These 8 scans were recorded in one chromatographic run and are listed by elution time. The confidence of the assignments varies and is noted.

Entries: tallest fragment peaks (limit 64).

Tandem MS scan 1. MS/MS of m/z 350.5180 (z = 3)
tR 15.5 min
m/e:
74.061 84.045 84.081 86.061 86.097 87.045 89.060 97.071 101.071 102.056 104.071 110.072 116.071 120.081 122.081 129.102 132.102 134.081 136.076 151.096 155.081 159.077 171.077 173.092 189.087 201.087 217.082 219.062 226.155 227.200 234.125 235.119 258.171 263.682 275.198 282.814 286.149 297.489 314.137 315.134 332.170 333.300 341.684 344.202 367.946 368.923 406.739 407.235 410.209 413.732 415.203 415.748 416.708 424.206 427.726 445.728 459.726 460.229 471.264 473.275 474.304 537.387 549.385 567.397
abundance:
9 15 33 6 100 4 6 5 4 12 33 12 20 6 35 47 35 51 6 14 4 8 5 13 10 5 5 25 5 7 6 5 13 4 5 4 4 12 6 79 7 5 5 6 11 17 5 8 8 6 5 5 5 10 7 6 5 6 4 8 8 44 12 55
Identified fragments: 84.05 [immonium E-H2O] | 84.08 [immonium K-NH3] | 86.10 [immonium L/I] | 101.07 [immonium Q] | 102.06 [immonium E] | 132.10 [y1+] | 173.09 [a2+] | 201.09 [b2+] | 234.13 [b4-H2O++] | 415.20 [b7-H2O++] | 424.21 [b7++] | 459.73 [b8++]
Peptide: AERQKM(ox)SAL
Match confidence: 80%

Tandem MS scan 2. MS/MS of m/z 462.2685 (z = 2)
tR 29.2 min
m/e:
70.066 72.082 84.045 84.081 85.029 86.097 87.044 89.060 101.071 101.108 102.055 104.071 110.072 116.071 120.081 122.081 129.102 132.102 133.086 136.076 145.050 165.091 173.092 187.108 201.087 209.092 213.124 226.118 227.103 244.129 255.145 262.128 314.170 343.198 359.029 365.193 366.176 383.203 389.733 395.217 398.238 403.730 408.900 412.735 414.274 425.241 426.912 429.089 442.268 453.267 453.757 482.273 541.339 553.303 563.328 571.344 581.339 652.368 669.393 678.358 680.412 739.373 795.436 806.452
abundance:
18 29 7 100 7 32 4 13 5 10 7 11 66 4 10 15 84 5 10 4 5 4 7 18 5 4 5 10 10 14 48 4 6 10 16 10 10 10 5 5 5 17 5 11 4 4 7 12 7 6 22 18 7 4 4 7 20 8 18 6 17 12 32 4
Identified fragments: 72.08 [immonium V] | 84.05 [immonium Q-NH3] | 84.08 [immonium K-NH3] | 101.07 [immonium Q] | 101.11 [a1+] | 110.07 [immonium H] | 213.12 [b4-NH3++] | 226.12 [b2-H2O+] | 227.10 [b2-NH3+] | 244.13 [b2+] | 255.15 [y2+] | 314.17 [internal DVV] | 343.20 [b3+] | 365.19 [y3-H2O+] | 366.18 [y3-NH3+] | 383.20 [y3+] | 395.22 [b7-NH3++] | 403.73 [b7++] | 414.27 [a4+] | 425.24 [b4-NH3+] | 442.27 [b4+] | 453.27 [precursor-H2O++] | 453.76 [precursor-NH3++] | 482.27 [y4+] | 541.34 [b5+] | 581.34 [y5+] | 652.37 [b6-NH3+] | 669.39 [b6+] | 680.41 [y6+] | 795.44 [y7+] | 806.45 [b7+]
Peptide: KDVVVQHV
Match confidence: 99%
PTMs: none
Elemental formula: C41H70N12O12
Calculated monoisotopic mass: 922.5236 Da
Precursor mass error: -1.3 ppm
Bonds covered: 7 of 7
Protein match: Sorting and assembly machinery component 50 homolog (SAMM50, Q9Y512)
Order not fixed by the main ion series: none

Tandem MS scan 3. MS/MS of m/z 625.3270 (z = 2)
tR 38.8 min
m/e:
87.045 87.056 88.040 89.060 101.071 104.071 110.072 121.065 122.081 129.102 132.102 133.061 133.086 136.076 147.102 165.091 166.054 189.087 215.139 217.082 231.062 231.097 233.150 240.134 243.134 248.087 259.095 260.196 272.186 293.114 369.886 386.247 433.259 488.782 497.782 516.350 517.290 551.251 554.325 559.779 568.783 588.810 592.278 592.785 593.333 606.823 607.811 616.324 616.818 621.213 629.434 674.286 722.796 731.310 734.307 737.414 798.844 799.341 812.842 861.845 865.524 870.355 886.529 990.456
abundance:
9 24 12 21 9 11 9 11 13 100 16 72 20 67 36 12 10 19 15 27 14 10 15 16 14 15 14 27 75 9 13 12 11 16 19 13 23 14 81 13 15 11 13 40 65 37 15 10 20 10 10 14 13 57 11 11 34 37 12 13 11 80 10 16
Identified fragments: 101.07 [immonium Q] | 132.10 [y1+] | 189.09 [a2+] | 217.08 [b2+] | 260.20 [y2+] | 516.35 [y4+] | 517.29 [y8++] | 559.78 [b9++] | 616.32 [precursor-H2O++] | 616.82 [precursor-NH3++] | 621.21 [b5+] | 629.43 [y5+] | 734.31 [b6+] | 886.53 [y7+] | 990.46 [b8+]
Peptide: SEM(ox)EQLKQKL
Match confidence: 85%
PTMs: oxidation on M3
Elemental formula: C52H92N14O19S
Calculated monoisotopic mass: 1248.6384 Da
Precursor mass error: +0.8 ppm
Bonds covered: 6 of 9
Protein match: SHC SH2 domain-binding protein 1 (SHCBP1, Q8NEM2)
Order not fixed by the main ion series: S1-E2, E4-Q5, K7-Q8

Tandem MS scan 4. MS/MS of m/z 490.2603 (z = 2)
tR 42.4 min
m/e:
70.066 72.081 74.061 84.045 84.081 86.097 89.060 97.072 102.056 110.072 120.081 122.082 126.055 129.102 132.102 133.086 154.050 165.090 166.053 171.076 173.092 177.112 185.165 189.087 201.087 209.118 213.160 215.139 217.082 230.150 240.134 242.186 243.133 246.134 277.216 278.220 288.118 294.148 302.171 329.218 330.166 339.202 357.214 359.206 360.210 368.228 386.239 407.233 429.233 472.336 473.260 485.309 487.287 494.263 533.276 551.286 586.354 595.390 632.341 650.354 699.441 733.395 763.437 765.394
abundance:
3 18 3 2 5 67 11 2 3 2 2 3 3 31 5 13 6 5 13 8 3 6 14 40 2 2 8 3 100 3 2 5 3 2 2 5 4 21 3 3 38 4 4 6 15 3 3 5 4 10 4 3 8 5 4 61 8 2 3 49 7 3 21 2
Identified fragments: 72.08 [immonium V] | 84.05 [immonium E-H2O] | 84.08 [immonium K-NH3] | 86.10 [immonium L/I] | 102.06 [immonium E] | 166.05 [y1+] | 185.17 [internal IV-CO] | 189.09 [a2+] | 213.16 [internal IV] | 215.14 [internal EI-CO] | 217.08 [b2+] | 230.15 [y2-CH4SO+] | 242.19 [internal IK] | 243.13 [internal EI] | 294.15 [y2+] | 302.17 [a3+] | 329.22 [internal SIK] | 330.17 [b3+] | 357.21 [internal IVGS] | 386.24 [internal GSIK] | 407.23 [y3+] | 429.23 [b4+] | 487.29 [y5-CH4SO+] | 494.26 [y4+] | 533.28 [y5-H2O+] | 551.29 [y5+] | 586.35 [y6-CH4SO+] | 632.34 [y6-H2O+] | 650.35 [y6+] | 699.44 [y7-CH4SO+] | 763.44 [y7+]
Peptide: SEIVGSIKM(ox)
Match confidence: 99%
PTMs: oxidation on M9
Elemental formula: C41H74N10O15S
Calculated monoisotopic mass: 978.5056 Da
Precursor mass error: +0.5 ppm
Bonds covered: 7 of 8
Protein match: AP-1 complex subunit mu-1 (AP1M1, Q9BXS5)
Order not fixed by the main ion series: S1-E2

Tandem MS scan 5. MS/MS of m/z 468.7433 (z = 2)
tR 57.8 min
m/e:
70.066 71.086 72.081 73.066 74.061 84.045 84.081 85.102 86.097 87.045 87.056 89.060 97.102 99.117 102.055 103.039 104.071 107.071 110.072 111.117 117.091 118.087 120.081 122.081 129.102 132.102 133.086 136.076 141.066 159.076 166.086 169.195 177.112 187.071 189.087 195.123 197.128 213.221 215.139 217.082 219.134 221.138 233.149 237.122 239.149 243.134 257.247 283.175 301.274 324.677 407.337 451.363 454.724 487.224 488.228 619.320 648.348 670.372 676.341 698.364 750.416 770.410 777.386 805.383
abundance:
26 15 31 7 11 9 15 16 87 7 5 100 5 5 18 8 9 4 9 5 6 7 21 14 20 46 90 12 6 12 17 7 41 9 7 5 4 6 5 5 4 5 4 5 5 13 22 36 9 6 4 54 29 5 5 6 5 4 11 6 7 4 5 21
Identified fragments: 84.05 [immonium E-H2O] | 86.10 [immonium L/I] | 102.06 [immonium E] | 132.10 [y1+] | 136.08 [immonium Y] | 159.08 [a2+] | 187.07 [b2+] | 243.13 [y2-H2O+] | 619.32 [y5-H2O+] | 648.35 [a6+] | 676.34 [b6+] | 750.42 [y6+] | 777.39 [a7+] | 805.38 [b7+]
Peptide: GEIRGYEL
Match confidence: 70%

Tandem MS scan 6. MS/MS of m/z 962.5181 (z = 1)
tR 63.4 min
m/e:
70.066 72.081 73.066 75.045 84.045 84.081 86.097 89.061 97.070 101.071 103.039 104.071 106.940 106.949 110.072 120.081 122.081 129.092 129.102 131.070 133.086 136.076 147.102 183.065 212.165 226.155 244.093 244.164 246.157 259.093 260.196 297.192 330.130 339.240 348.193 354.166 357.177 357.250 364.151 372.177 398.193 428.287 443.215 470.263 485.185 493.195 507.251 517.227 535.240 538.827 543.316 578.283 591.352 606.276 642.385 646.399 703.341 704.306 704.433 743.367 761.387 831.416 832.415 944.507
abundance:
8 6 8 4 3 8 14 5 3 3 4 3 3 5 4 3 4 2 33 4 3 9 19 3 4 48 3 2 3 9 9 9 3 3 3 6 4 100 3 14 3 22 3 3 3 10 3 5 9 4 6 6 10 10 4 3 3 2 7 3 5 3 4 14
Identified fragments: 70.07 [immonium P] | 84.05 [immonium E-H2O] | 84.08 [immonium K-NH3] | 86.10 [immonium L/I] | 136.08 [immonium Y] | 226.16 [internal PK] | 259.09 [b2+] | 260.20 [y2+] | 297.19 [internal APK] | 339.24 [y3-H2O+] | 348.19 [internal IYA] | 357.25 [y3+] | 372.18 [b3+] | 428.29 [y4+] | 517.23 [b4-H2O+] | 535.24 [b4+] | 578.28 [a5+] | 591.35 [y5+] | 606.28 [b5+] | 704.43 [y6+] | 831.42 [b7+] | 944.51 [precursor-H2O+]
Peptide: EEIYAPKL
Match confidence: 99%
PTMs: none
Elemental formula: C45H71N9O14
Calculated monoisotopic mass: 961.5120 Da
Precursor mass error: -1.3 ppm
Bonds covered: 6 of 7
Protein match: G1/S-specific cyclin-E2 (CCNE2, O96020)
Order not fixed by the main ion series: none

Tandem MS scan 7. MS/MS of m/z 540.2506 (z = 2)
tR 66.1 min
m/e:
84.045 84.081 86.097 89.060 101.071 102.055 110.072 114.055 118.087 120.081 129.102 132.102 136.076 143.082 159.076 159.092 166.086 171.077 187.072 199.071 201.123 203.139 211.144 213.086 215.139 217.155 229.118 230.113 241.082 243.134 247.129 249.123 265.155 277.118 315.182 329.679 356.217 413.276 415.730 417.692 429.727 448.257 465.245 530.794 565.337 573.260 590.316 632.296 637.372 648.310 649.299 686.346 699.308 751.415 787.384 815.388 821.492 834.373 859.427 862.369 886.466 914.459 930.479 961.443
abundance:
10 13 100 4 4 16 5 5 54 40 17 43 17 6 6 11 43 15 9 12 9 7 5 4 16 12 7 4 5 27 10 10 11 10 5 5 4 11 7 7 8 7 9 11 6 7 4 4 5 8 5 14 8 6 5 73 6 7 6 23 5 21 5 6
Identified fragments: 84.05 [immonium E-H2O] | 86.10 [immonium L/I] | 102.06 [immonium E] | 132.10 [y1+] | 215.14 [a2+] | 229.12 [y2-H2O+] | 243.13 [b2+] | 247.13 [y2+] | 356.22 [b3+] | 632.30 [b5+]
Peptide: LELEM(ox)NSDL
Match confidence: 99%
PTMs: oxidation on M5
Elemental formula: C44H74N10O19S
Calculated monoisotopic mass: 1078.4852 Da
Precursor mass error: +1.3 ppm
Bonds covered: 5 of 8
Protein match: Small ribosomal subunit protein eS7 (RPS7, P62081)
Order not fixed by the main ion series: L1-E2, E4-M5, N6-S7
Further peaks fit a co-eluting peptide: SEREAIEVF (2+), giving 166.09 [y1+] | 265.16 [y2+] | 573.26 [b5+] | 686.35 [b6+] | 815.39 [b7+] | 914.46 [b8+]

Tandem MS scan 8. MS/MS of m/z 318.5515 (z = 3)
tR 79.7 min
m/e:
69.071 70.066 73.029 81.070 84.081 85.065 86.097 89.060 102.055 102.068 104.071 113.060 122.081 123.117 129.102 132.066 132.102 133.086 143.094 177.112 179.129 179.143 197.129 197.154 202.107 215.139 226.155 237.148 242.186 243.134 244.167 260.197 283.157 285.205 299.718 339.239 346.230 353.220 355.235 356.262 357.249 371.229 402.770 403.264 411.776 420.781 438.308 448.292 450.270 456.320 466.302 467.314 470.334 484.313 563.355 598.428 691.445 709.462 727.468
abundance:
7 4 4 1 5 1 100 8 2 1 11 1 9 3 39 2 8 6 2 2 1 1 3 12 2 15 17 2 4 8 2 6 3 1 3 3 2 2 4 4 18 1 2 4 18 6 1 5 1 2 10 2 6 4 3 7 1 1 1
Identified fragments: 70.07 [immonium P] | 84.08 [immonium K-NH3] | 86.10 [immonium L/I] | 102.06 [immonium E] | 132.10 [y1+] | 179.13 [y3++] | 215.14 [a2+] | 226.16 [internal PK] | 242.19 [y2-H2O+] | 243.13 [b2+] | 260.20 [y2+] | 299.72 [y5++] | 339.24 [y3-H2O+] | 353.22 [internal EIK-H2O] | 356.26 [y6++] | 357.25 [y3+] | 371.23 [internal EIK] | 402.77 [b7-H2O++] | 403.26 [b7-NH3++] | 411.78 [b7++] | 420.78 [y7++] | 456.32 [a4+] | 466.30 [b4-H2O+] | 470.33 [y4+] | 484.31 [b4+] | 598.43 [y5+]
Peptide: IEIKLPKL
Match confidence: 99%
PTMs: none
Elemental formula: C46H84N10O11
Calculated monoisotopic mass: 952.6321 Da
Precursor mass error: +0.6 ppm
Bonds covered: 7 of 7
Protein match: DNA (cytosine-5)-methyltransferase 1 (DNMT1, P26358)
Order not fixed by the main ion series: none

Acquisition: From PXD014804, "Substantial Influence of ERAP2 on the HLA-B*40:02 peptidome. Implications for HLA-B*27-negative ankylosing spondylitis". Taxonomy: Homo sapiens. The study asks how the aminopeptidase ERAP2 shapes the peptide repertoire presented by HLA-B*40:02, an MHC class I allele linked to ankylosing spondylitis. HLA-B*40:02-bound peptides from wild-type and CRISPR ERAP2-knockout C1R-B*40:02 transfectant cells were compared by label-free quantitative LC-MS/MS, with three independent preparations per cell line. Sample details: strain: HMy2.C1R transfected with HLA-B*40:02; material: B lymphoblastoid cells; extract: HLA class I-bound peptides (W6/32 immunoaffinity, acid elution). No digest: the peptides were measured without adding a protease. Measured on Q Exactive (HCD).